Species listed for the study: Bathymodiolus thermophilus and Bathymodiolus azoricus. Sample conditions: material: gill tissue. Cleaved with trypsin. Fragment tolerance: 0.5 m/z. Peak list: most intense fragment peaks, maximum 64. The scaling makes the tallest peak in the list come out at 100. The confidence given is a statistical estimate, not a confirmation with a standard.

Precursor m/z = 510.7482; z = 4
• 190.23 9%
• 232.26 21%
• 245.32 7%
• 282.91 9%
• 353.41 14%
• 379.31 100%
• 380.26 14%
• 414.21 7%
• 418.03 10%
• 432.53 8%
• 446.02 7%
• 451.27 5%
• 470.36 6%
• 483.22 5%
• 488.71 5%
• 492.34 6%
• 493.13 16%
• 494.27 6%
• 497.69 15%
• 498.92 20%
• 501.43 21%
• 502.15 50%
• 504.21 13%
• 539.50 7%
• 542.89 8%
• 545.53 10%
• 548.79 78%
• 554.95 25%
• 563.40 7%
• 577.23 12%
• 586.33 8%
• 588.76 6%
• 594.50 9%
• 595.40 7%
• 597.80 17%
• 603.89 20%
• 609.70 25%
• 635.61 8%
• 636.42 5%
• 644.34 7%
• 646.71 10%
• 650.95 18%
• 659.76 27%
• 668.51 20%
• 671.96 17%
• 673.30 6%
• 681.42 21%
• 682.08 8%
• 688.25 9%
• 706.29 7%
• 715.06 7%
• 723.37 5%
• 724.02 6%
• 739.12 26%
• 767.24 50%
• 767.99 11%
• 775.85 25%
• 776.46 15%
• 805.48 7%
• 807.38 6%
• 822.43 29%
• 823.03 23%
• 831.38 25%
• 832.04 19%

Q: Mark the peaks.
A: y3++ 190.23, y2 232.26, y5++ 282.91, b6++ 353.41, y3 379.31, y3 iso1 380.26, b4 414.21, b7++ 418.03, b12+++ 493.13, b5 577.23, y10++ or b15+++ 603.89, y11++ 668.51, b11++ 681.42, b12++ 739.12, b13++ 767.24, b14++ 831.38

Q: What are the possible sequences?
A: KLTAYQEWHGFDGQFGR, high

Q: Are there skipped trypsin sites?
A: 1 skipped, after K1.

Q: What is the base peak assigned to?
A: The identity of the m/z 379.31 peak is y3: the last 3 residues (FGR), charge 1+.